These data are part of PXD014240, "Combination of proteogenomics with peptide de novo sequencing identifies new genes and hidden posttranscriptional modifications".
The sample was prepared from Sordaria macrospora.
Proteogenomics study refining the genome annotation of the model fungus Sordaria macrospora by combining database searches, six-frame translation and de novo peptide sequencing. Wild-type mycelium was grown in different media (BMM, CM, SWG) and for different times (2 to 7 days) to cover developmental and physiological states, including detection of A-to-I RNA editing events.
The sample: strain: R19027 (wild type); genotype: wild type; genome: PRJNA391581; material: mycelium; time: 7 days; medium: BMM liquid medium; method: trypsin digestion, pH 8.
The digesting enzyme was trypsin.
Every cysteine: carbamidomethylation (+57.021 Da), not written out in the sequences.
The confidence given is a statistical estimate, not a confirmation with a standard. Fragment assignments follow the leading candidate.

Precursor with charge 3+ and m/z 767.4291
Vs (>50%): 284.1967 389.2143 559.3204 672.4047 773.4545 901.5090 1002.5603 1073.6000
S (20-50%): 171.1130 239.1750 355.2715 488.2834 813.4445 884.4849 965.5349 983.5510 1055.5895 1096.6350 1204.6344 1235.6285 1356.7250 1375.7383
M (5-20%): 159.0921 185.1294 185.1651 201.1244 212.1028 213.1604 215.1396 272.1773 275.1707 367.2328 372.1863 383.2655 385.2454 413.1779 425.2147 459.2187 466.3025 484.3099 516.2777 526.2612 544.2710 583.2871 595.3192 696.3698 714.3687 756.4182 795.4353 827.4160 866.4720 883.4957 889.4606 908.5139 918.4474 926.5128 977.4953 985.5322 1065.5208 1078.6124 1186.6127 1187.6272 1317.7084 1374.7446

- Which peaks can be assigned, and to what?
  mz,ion
275.17,y3 +GAK
389.21,y4 +N
488.28,y5 +V
559.32,y6 +A
672.40,y7 +L
773.45,y8 +T
901.51,y9 +Q
1002.56,y10 +T
1073.60,y11 +A
1204.63,y12 +M
1317.71,y13 +L
1374.74,y14 +G
171.11,b2 +VA
284.20,b3 +L
383.27,b4 +V
484.31,b5 +T
756.42,b9
813.44,b10 +G
983.55,b12 +IG
1096.64,b13 +L
201.12,y2-NH3
372.19,y4-NH3
883.50,y9-H2O
884.48,y9-NH3
985.53,y10-NH3
1055.59,y11-H2O
1186.61,y12-H2O
1356.73,y14-H2O
466.30,b5-H2O
795.44,b10-H2O
908.51,b11-H2O
965.53,b12-H2O
1078.61,b13-H2O
355.27,a4
185.13,int AL
185.17,int LV-CO
213.16,int LV
215.14,int TL
385.25,int ALVT
1375.74,y14 M+1

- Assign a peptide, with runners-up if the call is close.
  VALVTGGGTGIGLMATQTLAVNGAK
ID confidence: near certain, 99%

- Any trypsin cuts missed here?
  Zero.

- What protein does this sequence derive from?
  Uncharacterized protein (SMACR_06851, A0A8S8ZPC3), residues 90 to 114.